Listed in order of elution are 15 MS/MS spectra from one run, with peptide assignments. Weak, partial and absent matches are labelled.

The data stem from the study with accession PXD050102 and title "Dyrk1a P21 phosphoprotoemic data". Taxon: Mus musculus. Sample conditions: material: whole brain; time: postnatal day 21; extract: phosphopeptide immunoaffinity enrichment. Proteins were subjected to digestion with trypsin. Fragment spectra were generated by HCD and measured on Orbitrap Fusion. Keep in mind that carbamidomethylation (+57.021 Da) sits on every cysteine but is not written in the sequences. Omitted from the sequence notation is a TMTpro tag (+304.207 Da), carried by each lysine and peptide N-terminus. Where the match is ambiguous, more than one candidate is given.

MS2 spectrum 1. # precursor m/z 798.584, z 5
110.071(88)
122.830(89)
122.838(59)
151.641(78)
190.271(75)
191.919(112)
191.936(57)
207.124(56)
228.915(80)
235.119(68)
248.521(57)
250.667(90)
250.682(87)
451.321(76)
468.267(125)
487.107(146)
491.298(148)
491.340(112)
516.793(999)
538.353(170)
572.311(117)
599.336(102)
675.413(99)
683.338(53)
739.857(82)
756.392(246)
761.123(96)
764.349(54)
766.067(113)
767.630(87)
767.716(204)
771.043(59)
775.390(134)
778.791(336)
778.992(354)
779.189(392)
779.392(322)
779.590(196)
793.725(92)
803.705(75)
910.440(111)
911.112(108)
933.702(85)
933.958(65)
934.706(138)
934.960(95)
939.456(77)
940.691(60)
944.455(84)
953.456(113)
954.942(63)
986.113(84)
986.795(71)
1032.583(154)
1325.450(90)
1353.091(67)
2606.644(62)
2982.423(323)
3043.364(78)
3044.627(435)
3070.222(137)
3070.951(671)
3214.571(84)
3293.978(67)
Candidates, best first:
#1 EKDTDSTGS[Phospho]PDRDGMQPSPHEPPYHSK picked at isotope +1 [0.60]
#2 EKDTDS[Phospho]TGSPDRDGMQPSPHEPPYHSK picked at isotope +1 [0.10]
#3 EKDTDSTGSPDRDGMQPS[Phospho]PHEPPYHSK picked at isotope +1 [0.10]
#4 EKDTDST[Phospho]GSPDRDGMQPSPHEPPYHSK picked at isotope +1 [0.05]
Measured neutral mass: 3987.884 Da (M+1 peak)
Assigned peaks, assuming the first: 516.793 = y6++; 779.189 = parent-H3PO4^5 2nd isotope; 778.992 = parent-H3PO4^5 isotope; 778.791 = parent-H3PO4^5; 779.392 = parent-H3PO4^5 3rd isotope; 756.392 = b9-H3PO4++; 538.353 = y2; 1032.583 = y6; 491.298 = b3++; 468.267 = y5++; 572.311 = y7-H2O++; 599.336 = b5++; 675.413 = y3; 793.725 = y18+++; 110.071 = H immonium; 986.113 = b21+++; 451.321 = y1; 803.705 = b16+++

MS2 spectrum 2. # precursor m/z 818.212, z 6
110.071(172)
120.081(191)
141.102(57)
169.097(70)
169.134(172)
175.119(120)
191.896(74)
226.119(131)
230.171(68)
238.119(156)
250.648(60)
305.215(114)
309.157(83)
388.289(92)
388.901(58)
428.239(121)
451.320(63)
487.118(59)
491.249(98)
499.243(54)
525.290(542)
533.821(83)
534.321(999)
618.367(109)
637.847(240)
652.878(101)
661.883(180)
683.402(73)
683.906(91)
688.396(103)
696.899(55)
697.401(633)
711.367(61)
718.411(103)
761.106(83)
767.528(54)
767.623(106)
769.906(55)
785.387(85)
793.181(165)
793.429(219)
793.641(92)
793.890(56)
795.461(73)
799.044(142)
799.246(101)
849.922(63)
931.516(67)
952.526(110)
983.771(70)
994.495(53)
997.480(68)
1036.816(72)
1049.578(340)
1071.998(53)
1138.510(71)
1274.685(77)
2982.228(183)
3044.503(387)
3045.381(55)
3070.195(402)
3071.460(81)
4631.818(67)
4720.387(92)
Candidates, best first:
#1 GSGEKPASAPVDDTES[Phospho]LHS[Phospho]QGEEEFEM[Oxidation]PQPPHGHVLHR picked at isotope +1 [0.35]
#2 GSGEKPASAPVDDT[Phospho]ESLHS[Phospho]QGEEEFEM[Oxidation]PQPPHGHVLHR picked at isotope +1 [0.25]
#3 GSGEKPASAPVDDT[Phospho]ES[Phospho]LHSQGEEEFEM[Oxidation]PQPPHGHVLHR picked at isotope +1 [0.20]
#4 other [0.20]
Measured neutral mass: 4903.228 Da (M+1 peak)
Assigned peaks, assuming the first: 534.321 = b5++; 697.401 = b9++; 525.290 = y9++; 1049.578 = y9; 637.847 = y11++; 120.081 = F immonium; 661.883 = b8++; 110.071 = H immonium; 226.119 = internal-PQ; 428.239 = y7++; 175.119 = y1; 305.215 = intact tag; 952.526 = y8; 618.367 = b7++; 688.396 = b9-H2O++; 718.411 = y6; 652.878 = b8-H2O++; 1274.685 = y11; 795.461 = b11++; 169.097 = internal-PA; 711.367 = y12++; 141.102 = internal-PA-CO

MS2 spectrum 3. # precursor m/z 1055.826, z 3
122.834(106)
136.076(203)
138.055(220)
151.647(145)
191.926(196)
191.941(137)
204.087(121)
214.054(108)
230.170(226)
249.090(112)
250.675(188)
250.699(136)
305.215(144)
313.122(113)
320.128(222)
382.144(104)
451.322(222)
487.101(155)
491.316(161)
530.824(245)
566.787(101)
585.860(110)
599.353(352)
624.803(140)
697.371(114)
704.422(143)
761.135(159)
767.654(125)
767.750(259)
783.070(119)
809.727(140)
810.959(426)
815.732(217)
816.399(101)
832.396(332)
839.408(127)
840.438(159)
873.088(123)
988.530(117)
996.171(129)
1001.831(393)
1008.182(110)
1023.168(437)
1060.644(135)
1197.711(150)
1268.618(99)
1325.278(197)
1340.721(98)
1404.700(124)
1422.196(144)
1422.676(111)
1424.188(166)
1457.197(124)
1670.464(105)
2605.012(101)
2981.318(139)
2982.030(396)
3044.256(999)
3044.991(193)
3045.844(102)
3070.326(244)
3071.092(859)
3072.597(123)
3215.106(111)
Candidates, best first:
#1 DKAHHPLSGS[Phospho]PEENSSTATM[Oxidation]AYM [0.70]
#2 DKAHHPLSGS[Phospho]PEENSSTATMAYM[Oxidation] [0.10]
#3 DKAHHPLS[Phospho]GSPEENSSTATM[Oxidation]AYM [0.05]
Measured neutral mass: 3164.456 Da
Assigned peaks, assuming the first: 1023.168 = parent-H3PO4+++; 810.959 = b10-H3PO4++; 599.353 = b5++; 530.824 = b4++; 136.076 = Y immonium; 1197.711 = b5; 305.215 = intact tag; 704.422 = b7++; 1060.644 = b4; 988.530 = b13-H3PO4++; 313.122 = y2

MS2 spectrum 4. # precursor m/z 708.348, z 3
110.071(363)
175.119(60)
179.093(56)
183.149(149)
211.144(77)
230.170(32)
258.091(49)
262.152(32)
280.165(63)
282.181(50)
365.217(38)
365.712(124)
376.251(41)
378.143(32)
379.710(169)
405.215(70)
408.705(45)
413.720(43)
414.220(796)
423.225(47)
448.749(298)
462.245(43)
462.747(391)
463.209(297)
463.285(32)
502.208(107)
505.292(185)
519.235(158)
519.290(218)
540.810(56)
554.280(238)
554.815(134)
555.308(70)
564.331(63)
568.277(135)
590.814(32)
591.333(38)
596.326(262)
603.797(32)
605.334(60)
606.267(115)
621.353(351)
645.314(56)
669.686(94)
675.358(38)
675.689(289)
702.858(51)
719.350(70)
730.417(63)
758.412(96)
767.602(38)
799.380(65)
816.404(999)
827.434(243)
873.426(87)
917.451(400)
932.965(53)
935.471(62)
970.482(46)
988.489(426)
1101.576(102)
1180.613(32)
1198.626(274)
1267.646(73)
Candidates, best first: no confident match
Measured neutral mass: 2122.022 Da

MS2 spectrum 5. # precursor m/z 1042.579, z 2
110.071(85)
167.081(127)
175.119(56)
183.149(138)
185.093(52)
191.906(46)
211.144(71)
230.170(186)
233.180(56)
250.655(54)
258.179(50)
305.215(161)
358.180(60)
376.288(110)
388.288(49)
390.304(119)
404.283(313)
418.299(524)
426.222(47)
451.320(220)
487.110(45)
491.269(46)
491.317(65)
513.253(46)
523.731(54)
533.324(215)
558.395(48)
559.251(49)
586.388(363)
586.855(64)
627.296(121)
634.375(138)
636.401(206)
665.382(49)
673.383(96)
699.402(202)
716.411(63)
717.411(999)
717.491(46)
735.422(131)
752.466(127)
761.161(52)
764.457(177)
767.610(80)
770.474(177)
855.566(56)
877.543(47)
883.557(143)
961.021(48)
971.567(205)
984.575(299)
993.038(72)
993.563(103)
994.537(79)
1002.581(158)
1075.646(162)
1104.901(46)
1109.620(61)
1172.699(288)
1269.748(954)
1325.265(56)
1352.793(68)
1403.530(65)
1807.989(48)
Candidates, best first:
#1 VQ[Deamidated]T[Phospho]TPPPTIQGQK [0.85]
#2 other [0.15]
Measured neutral mass: 2083.143 Da
Assigned peaks: 717.411 = b4-H3PO4; 1269.748 = y9; 404.283 = b1; 1172.699 = y8; 451.320 = y1; 533.324 = b2; 636.401 = y3; 764.457 = y4; 1075.646 = y7; 305.215 = intact tag; 376.288 = a1; 1352.793 = y10-H2O; 586.855 = y8++; 1109.620 = b8-H3PO4; 877.543 = y5

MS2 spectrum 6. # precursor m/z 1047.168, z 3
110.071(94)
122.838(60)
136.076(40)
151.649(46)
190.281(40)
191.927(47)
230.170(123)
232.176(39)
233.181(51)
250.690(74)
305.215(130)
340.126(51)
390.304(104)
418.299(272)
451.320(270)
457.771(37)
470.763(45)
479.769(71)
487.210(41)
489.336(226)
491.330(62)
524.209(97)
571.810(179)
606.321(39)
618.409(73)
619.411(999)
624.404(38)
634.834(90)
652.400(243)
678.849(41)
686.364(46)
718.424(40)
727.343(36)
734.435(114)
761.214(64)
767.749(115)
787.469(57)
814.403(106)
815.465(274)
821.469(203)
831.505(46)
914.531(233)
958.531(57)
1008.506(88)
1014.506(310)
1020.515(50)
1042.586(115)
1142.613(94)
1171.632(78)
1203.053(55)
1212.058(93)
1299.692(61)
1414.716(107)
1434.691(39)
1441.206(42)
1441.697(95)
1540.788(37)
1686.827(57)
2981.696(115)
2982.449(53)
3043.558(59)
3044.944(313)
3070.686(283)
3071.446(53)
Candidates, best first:
#1 LAYYVQEQDSGQSGS[Phospho]PSHSDPAK [0.99]
Measured neutral mass: 3138.482 Da
Assigned peaks: 619.411 = y3; 1014.506 = parent-H3PO4+++; 815.465 = b4; 418.299 = b1; 451.320 = y1; 652.400 = b3; 914.531 = b5; 489.336 = b2; 821.469 = y5; 571.810 = y8++; 305.215 = intact tag; 1042.586 = b6; 734.435 = y4; 1414.716 = b9; 814.403 = y14-H3PO4++; 390.304 = a1; 524.209 = internal-PSHSD; 1142.613 = y8; 110.071 = H immonium; 1212.058 = b20-H3PO4++; 634.834 = y10-H3PO4++; 1171.632 = b7; 479.769 = y6++; 1299.692 = b8; 1686.827 = b12; 787.469 = a4; 958.531 = y6; 340.126 = internal-HSD; 470.763 = y6-H2O++; 136.076 = Y immonium; 606.321 = y9-H3PO4++; 624.404 = a3; 727.343 = y11++

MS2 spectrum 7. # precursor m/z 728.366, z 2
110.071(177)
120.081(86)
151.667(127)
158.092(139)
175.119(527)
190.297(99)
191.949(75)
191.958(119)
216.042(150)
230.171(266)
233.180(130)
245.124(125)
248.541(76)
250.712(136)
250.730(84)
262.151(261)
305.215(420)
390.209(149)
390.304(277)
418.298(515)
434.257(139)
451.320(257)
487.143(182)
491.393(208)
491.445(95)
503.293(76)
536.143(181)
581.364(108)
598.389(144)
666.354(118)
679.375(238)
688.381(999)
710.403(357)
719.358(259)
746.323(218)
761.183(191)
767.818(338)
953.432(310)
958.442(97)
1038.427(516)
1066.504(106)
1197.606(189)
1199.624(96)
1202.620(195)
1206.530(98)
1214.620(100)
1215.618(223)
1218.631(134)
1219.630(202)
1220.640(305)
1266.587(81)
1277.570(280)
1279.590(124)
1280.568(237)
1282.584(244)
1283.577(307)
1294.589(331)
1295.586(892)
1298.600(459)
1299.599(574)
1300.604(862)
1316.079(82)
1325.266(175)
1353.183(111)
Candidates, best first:
#1 EYLY[Phospho]IQSR [0.95]
Measured neutral mass: 1454.717 Da
Assigned peaks: 175.119 = y1; 305.215 = intact tag; 710.403 = b3; 953.432 = b4; 262.151 = y2; 719.358 = parent-H2O++; 679.375 = parent-H3PO4++; 746.323 = y5; 216.042 = Y(ph) immonium; 390.209 = y3; 158.092 = y1-NH3; 434.257 = b1; 245.124 = y2-NH3; 503.293 = y4

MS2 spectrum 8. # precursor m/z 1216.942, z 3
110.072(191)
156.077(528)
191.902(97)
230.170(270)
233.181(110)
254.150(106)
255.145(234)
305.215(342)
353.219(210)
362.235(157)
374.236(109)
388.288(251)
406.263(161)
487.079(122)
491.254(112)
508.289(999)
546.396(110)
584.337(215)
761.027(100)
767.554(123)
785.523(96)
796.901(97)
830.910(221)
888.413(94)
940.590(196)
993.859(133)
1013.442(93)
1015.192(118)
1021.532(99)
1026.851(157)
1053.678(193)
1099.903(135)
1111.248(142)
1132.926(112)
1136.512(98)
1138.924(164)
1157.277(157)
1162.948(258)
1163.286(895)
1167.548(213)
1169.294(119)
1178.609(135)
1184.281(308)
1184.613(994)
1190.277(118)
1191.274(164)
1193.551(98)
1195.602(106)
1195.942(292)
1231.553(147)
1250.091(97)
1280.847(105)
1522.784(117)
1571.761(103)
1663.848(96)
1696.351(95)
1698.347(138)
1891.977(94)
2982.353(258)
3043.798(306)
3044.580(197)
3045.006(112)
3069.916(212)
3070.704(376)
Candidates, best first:
#1 GSYM[Oxidation]EVEDNRS[Phospho]QVETEDLILKPGVVH [0.60]
#2 GSYM[Oxidation]EVEDNRSQVET[Phospho]EDLILKPGVVH [0.30]
Measured neutral mass: 3647.804 Da
Assigned peaks, assuming the first: 508.289 = y5; 1184.613 = parent-H3PO4+++ isotope; 156.077 = y1; 305.215 = intact tag; 1184.281 = parent-H3PO4+++; 255.145 = y2; 584.337 = a3; 1167.548 = b8-CH4SO; 353.219 = internal-PGVV; 940.590 = y6; 1053.678 = y7; 110.072 = H immonium; 362.235 = b1; 1231.553 = b8; 254.150 = internal-PGV; 1136.512 = b17-H3PO4++; 888.413 = b5

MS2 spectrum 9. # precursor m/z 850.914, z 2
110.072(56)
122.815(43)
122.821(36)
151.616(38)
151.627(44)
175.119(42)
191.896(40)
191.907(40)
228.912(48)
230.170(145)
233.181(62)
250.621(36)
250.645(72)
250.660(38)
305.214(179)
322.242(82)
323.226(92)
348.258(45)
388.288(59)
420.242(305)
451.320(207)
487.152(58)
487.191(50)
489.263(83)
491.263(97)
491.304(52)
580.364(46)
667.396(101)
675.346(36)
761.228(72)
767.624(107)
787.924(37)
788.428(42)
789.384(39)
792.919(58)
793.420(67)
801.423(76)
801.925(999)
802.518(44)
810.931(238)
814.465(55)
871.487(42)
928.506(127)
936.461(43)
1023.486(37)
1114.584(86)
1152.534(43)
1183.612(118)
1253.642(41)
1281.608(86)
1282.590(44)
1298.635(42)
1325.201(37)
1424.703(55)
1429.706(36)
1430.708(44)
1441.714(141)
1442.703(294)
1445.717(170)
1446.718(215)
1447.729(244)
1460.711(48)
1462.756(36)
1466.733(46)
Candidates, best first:
#1 N[Deamidated]S[Phospho]WGGFSEK [0.90]
Measured neutral mass: 1699.813 Da
Assigned peaks: 801.925 = parent-H3PO4++; 420.242 = b1; 451.320 = y1; 305.214 = intact tag; 928.506 = y6; 1183.612 = y8-H3PO4; 667.396 = y3; 1114.584 = y7; 489.263 = b2-H3PO4; 814.465 = y4; 580.364 = y2; 936.461 = b6-H3PO4; 1152.534 = b8-H3PO4; 871.487 = y5; 789.384 = b5-H3PO4; 1023.486 = b7-H3PO4; 675.346 = b3-H3PO4

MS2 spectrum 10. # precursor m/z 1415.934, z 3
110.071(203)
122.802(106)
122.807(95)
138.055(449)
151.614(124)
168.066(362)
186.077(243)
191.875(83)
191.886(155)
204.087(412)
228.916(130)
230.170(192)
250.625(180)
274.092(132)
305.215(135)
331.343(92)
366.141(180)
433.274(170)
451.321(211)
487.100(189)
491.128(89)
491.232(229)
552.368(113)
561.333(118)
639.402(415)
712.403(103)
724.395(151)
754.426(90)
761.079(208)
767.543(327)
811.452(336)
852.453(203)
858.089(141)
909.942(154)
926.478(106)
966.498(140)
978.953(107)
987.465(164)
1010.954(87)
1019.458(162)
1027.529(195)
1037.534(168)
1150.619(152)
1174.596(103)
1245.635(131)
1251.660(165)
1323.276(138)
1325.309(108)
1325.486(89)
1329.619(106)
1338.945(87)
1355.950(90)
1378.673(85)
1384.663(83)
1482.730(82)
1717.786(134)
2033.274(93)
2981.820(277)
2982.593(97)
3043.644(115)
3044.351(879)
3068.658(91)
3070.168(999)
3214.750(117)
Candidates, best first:
#1 QQYQNALTACHM[Oxidation]DSS[Phospho]PQS[Phospho]PDMEAFTDGDSTK picked at isotope +1 [0.80]
#2 QQYQNALTACHM[Oxidation]DS[Phospho]SPQS[Phospho]PDMEAFTDGDSTK picked at isotope +1 [0.15]
Measured neutral mass: 4244.780 Da (M+1 peak)
Assigned peaks, assuming the first: 639.402 = y3; 811.452 = y5; 451.321 = y1; 852.453 = b4; 110.071 = H immonium; 1027.529 = y7; 433.274 = b1; 1037.534 = b6; 1251.660 = b8; 1019.458 = b15-H3PO4++; 1150.619 = b7; 724.395 = b3; 966.498 = b5; 305.215 = intact tag; 1717.786 = y13; 1245.635 = y9; 561.333 = b2; 552.368 = y2; 926.478 = y6; 1174.596 = y8; 754.426 = y4; 1482.730 = b10

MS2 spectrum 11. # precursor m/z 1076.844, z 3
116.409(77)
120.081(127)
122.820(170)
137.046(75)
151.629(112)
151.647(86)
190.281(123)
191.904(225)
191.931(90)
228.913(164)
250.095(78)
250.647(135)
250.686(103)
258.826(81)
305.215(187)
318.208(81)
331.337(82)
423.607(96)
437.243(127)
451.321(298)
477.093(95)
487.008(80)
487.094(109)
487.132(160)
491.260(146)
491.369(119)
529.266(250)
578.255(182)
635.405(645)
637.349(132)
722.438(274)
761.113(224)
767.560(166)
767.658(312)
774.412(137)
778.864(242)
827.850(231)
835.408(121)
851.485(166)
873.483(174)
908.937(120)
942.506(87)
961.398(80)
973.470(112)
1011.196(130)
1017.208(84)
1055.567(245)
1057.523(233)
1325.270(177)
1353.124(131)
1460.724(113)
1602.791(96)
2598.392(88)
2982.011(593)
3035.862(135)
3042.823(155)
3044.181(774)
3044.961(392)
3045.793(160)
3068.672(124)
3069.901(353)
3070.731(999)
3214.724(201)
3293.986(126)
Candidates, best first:
#1 SSASHVS[Phospho]DPTADDIFEEGFESPSK picked at isotope +1 [0.99]
Measured neutral mass: 3227.510 Da (M+1 peak)
Assigned peaks: 635.405 = y3; 451.321 = y1; 722.438 = y4; 529.266 = b8-H3PO4++; 1055.567 = y7; 778.864 = b13-H3PO4++; 1057.523 = b8-H3PO4; 827.850 = b13++; 305.215 = intact tag; 578.255 = b8++; 873.483 = b6; 851.485 = y5; 491.260 = y6-NH3++; 774.412 = b5; 637.349 = b4; 120.081 = F immonium; 437.243 = b6++; 835.408 = b14-H3PO4++; 908.937 = b15-H3PO4++; 1460.724 = y10; 973.470 = b16-H3PO4++; 942.506 = b7-H3PO4; 318.208 = y3++

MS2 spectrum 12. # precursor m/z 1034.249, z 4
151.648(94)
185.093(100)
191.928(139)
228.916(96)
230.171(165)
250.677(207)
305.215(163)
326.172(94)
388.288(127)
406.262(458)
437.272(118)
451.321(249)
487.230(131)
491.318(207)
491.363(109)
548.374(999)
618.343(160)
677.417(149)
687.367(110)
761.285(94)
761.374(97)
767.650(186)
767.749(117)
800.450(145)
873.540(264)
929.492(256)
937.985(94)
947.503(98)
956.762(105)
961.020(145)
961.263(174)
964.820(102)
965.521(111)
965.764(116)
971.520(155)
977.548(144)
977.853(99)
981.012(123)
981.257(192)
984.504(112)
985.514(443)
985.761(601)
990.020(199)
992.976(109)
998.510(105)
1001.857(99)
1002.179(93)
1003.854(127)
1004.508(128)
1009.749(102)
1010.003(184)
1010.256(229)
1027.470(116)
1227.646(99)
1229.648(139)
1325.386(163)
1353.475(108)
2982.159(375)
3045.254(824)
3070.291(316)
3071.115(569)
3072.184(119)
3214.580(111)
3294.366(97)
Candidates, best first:
#1 TPDS[Phospho]LEPS[Phospho]PLKESPCRDSLESS[Phospho]PVEPK [0.20]
#2 TPDS[Phospho]LEPSPLKES[Phospho]PCRDSLESS[Phospho]PVEPK [0.20]
#3 TPDS[Phospho]LEPS[Phospho]PLKESPCRDS[Phospho]LESSPVEPK [0.10]
#4 TPDS[Phospho]LEPSPLKES[Phospho]PCRDS[Phospho]LESSPVEPK [0.10]
#5 other [0.40]
Measured neutral mass: 4132.967 Da
Assigned peaks, assuming the first: 548.374 = y2; 406.262 = b1; 873.540 = y5; 929.492 = b6-H3PO4; 451.321 = y1; 1010.256 = parent-H3PO4++++ 2nd isotope; 1010.003 = parent-H3PO4++++ isotope; 305.215 = intact tag; 618.343 = b3; 677.417 = y3; 800.450 = b5-H3PO4; 437.272 = y5++; 1027.470 = b6; 687.367 = b4-H3PO4; 992.976 = y14++; 1009.749 = parent-H3PO4++++; 326.172 = internal-PVE

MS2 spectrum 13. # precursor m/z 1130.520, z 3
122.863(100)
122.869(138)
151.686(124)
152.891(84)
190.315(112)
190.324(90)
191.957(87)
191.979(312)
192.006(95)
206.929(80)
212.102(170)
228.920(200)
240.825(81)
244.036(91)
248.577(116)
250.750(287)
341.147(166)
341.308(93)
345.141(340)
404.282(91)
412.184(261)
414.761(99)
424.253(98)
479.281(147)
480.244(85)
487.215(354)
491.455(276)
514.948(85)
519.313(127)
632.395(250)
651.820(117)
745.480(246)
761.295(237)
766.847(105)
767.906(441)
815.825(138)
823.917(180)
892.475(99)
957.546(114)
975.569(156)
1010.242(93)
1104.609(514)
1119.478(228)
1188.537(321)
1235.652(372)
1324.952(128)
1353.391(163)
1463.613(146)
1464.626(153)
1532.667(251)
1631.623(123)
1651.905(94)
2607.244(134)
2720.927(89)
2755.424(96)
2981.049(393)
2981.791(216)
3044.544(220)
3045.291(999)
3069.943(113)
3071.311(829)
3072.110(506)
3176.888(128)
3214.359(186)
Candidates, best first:
#1 VDIITEEMPENALPS[Phospho]DEDDKDPND [0.90]
Measured neutral mass: 3388.538 Da
Assigned peaks: 1104.609 = b7; 1235.652 = b8; 345.141 = y3; 412.184 = internal-PENA; 1532.667 = y11-H3PO4; 632.395 = b3; 745.480 = b4; 341.147 = internal-PEN; 975.569 = b6; 815.825 = y11++; 519.313 = b2; 957.546 = b6-H2O; 766.847 = y11-H3PO4++; 892.475 = y5; 404.282 = b1

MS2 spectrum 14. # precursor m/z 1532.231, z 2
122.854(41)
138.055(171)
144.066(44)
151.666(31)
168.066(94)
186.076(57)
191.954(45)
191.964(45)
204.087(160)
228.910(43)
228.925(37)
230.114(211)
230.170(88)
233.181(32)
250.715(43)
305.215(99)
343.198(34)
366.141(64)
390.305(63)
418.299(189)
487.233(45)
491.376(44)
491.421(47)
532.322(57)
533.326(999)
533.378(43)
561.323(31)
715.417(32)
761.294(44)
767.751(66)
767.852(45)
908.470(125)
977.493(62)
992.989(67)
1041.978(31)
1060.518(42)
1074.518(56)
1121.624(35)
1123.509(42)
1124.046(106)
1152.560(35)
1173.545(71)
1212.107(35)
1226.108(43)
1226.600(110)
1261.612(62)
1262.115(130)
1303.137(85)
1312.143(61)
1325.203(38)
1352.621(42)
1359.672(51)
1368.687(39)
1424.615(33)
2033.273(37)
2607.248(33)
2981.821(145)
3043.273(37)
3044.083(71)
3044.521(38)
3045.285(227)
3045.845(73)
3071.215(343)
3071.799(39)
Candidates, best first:
#1 LDPYDS[Phospho]SEDDKEYVGFATLPN [0.65]
#2 LDPYDSS[Phospho]EDDKEYVGFATLPN [0.30]
Measured neutral mass: 3062.447 Da
Assigned peaks, assuming the first: 533.326 = b2; 230.114 = y2; 418.299 = b1; 1262.115 = b17-H3PO4++ isotope; 908.470 = b5; 1226.600 = b16-H3PO4++ isotope; 1124.046 = b14-H3PO4++; 305.215 = intact tag; 992.989 = b12-H3PO4++; 390.305 = a1; 1261.612 = b17-H3PO4++; 977.493 = b6-H3PO4; 1312.143 = b18-H3PO4++; 1074.518 = b13-H3PO4++; 1226.108 = b16-H3PO4++; 1123.509 = b13++; 1352.621 = b18-NH3++; 1368.687 = b19-H3PO4++; 1152.560 = b15-H3PO4++; 343.198 = y3; 1041.978 = b12++

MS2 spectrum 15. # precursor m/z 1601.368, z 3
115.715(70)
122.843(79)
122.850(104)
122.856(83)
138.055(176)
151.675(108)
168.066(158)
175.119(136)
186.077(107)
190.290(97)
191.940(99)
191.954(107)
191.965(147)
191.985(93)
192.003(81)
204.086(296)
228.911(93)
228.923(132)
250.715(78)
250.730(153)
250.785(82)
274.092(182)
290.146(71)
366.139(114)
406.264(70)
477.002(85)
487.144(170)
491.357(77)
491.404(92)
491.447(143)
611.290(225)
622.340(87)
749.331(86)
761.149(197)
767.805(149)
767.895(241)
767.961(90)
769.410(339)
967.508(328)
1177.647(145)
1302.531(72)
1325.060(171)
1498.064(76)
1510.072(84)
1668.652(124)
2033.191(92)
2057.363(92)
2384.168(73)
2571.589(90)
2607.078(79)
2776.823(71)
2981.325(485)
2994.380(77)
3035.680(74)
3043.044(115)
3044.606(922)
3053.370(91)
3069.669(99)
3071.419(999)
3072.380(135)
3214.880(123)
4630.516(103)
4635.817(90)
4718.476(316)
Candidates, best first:
#1 TSEFPTPLFSGPLEPVACGSVIS[Phospho]EGS[Phospho]PLTEQEESS[Phospho]PSHDR [0.20]
#2 TSEFPTPLFSGPLEPVACGS[Phospho]VISEGS[Phospho]PLTEQEESS[Phospho]PSHDR [0.20]
#3 TSEFPTPLFSGPLEPVACGS[Phospho]VIS[Phospho]EGSPLTEQEESS[Phospho]PSHDR [0.05]
#4 other [0.55]
Measured neutral mass: 4801.082 Da
Assigned peaks, assuming the first: 769.410 = b4; 967.508 = b6; 611.290 = y5; 1177.647 = b8; 175.119 = y1; 622.340 = b3; 290.146 = y2; 406.264 = b1